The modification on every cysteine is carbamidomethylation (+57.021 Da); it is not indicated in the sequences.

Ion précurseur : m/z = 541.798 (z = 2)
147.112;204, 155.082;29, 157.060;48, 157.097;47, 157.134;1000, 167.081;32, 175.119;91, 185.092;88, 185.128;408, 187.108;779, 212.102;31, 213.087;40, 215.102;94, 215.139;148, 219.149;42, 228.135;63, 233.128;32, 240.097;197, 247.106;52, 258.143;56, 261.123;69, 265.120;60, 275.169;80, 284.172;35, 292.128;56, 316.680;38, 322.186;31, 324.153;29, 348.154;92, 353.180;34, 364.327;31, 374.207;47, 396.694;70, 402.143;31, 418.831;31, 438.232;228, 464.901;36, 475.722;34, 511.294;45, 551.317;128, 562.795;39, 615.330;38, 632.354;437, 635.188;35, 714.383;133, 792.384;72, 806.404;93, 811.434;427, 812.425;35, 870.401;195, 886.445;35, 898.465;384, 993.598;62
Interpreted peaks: 147.112 -> y1 | 157.097 -> int. SP-CO | 157.134 -> a2 | 167.081 -> int. SP-H2O | 185.092 -> int. SP | 185.128 -> b2 | 233.128 -> int. PY-CO | 258.143 -> y2-NH3 | 261.123 -> int. PY | 275.169 -> y2 | 292.128 -> int. YQ | 348.154 -> int. SPY | 374.207 -> int. PYL | 438.232 -> y3 | 551.317 -> y4 | 714.383 -> y5 | 811.434 -> y6 | 898.465 -> y7
Peptide call: AISPYLYQK
Conf.: 99%
Molecular formula: C52H79N11O14 | Cleavages seen: 7 of 8 | Order not fixed by the main ion series: A1-I2

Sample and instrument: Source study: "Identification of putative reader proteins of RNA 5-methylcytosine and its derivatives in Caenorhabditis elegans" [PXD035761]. The biological material was derived from Caenorhabditis elegans. Recorded for this sample: material: whole worm lysate, RNA bait pulldown; time: gravid adult; medium: NGM plates with E. coli HB101. Proteins were digested with trypsin. Run on Q Exactive. Fragment peaks have been charge-reduced to 1+ wherever their charge could be determined.